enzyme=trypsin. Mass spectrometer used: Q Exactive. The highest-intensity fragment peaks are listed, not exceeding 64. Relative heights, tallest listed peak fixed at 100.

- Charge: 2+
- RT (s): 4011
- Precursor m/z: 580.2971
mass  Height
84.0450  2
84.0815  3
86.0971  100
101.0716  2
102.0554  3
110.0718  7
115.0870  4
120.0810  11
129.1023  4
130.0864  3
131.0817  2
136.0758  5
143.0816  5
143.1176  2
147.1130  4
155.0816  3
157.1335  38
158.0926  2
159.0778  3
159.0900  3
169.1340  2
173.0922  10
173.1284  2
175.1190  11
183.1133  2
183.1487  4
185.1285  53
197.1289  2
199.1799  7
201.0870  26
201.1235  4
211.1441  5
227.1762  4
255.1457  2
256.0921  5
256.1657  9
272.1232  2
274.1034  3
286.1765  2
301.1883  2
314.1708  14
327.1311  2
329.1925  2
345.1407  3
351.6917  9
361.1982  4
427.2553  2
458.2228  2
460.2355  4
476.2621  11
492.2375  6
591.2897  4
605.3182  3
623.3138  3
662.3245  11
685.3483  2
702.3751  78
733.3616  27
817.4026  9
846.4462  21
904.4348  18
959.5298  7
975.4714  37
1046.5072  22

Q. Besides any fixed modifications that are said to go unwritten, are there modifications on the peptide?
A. Nope.

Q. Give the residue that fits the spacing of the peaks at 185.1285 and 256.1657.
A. With a residue mass of 71.0371, alanine (A) matches the gap of 71.0372.

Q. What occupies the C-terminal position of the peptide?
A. Arginine, i.e. R.

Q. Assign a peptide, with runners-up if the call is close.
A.
  IAASDPIMWR: 0.99

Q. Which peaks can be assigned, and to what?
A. {"175.1190": "y_1", "361.1982": "y_2", "492.2375": "y_3", "605.3182": "y_4", "702.3751": "y_5", "351.6917": "y_5++", "817.4026": "y_6", "904.4348": "y_7", "975.4714": "y_8", "1046.5072": "y_9", "185.1285": "b_2", "256.1657": "b_3", "458.2228": "b_5", "158.0926": "y_1-NH3", "685.3483": "y_5-NH3", "157.1335": "a_2", "115.0870": "int. AA-CO", "131.0817": "int. AS-CO", "143.0816": "int. AA", "159.0778": "int. AS", "183.1487": "int. PI-CO", "211.1441": "int. PI", "256.0921": "int. ASD-H2O", "274.1034": "int. ASD", "345.1407": "int. AASD", "86.0971": "imm L/I", "159.0900": "imm W"}

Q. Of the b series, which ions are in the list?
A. b2, b3 and b5.

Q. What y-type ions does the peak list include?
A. y1, y2, y3, y4, y5, y6, y7, y8 and y9.